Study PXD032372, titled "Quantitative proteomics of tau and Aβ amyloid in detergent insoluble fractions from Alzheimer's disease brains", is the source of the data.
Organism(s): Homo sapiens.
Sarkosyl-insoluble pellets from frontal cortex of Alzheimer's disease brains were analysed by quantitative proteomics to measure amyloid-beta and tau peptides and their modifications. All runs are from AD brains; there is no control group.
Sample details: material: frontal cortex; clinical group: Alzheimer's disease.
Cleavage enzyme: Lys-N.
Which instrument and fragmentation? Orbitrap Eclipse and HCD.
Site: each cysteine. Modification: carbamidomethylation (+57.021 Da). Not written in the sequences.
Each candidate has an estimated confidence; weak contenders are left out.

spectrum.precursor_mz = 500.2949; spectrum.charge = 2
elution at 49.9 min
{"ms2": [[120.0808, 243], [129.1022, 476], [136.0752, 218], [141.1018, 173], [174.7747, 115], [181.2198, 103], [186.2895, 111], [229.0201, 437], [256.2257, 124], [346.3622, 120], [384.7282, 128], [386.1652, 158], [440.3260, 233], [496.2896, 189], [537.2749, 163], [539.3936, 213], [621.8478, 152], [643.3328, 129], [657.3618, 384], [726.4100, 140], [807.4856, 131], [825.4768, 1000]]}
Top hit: KLVVVGDGGVG
Confidence in the match: 90%
PTMs: none; Elemental formula: C44H78N12O14; Calculated mass: 998.5760 Da; Protein: Ras-related protein M-Ras (MRAS, O14807); Protein positions: 15-25; Taxon: Homo sapiens
Interpreted peaks: 384.7282 [b_8^2+], 386.1652 [y_5-18], 440.3260 [b_4], 539.3936 [b_5], 807.4856 [b_9-18], 825.4768 [b_9]